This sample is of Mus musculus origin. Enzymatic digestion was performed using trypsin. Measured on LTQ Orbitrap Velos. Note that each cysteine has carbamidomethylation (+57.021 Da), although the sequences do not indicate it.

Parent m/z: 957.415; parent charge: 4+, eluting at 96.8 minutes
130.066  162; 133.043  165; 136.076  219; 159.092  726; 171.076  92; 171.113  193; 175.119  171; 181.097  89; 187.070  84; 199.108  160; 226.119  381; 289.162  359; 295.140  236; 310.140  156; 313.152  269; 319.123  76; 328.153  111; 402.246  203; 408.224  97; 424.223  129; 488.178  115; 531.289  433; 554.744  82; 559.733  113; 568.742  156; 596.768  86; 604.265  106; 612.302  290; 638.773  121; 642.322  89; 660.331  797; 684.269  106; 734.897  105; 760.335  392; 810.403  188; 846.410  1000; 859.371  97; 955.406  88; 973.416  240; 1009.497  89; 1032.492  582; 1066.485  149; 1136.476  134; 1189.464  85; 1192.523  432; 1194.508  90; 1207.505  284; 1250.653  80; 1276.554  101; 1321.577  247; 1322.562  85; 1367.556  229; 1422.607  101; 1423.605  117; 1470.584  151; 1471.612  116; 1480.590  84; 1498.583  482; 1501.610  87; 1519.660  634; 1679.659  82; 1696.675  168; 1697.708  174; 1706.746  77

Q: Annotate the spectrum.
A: 846.410 y6, 660.331 y5, 159.092 imm. W, 1519.660 y11, 1032.492 y7, 1498.583 b12, 531.289 y4, 1192.523 y8, 760.335 y11++, 226.119 int. PQ, 289.162 y2, 612.302 int. PQSLGE, 1207.505 b10, 313.152 int. PQS, 1321.577 y9, 973.416 b8, 295.140 int. PQS-H2O, 1367.556 b11, 136.076 imm. Y, 402.246 y3, 171.113 int. LG, 175.119 y1, 1696.675 b14, 133.043 imm. C(cam), 199.108 int. PT, 568.742 b9++, 310.140 int. EPT-H2O, 1470.584 a12, 1136.476 b9, 424.223 int. PTPQ, 1423.605 y10 isotope, 488.178 int. PTEC, 559.733 b9-H2O++, 328.153 int. EPT, 684.269 b11++, 604.265 b10++, 1422.607 y10, 859.371 b7, 1194.508 b21-NH3++, 642.322 y5-H2O, 181.097 int. PT-H2O, 955.406 b8-H2O, 596.768 y8++, 1480.590 b12-H2O, 187.070 b2, 1679.659 b14-NH3

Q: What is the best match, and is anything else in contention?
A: EGSDRQWNYACMPTPQSLGEPTECWWEEINR (0.99)

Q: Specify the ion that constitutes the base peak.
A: The m/z 846.410 peak is y6, meaning the last 6 residues (WEEINR), charge 1+.

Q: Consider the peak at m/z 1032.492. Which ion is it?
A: The peak at m/z 1032.492 is assigned to y7, which represents the last 7 residues (WWEEINR), charge 1+.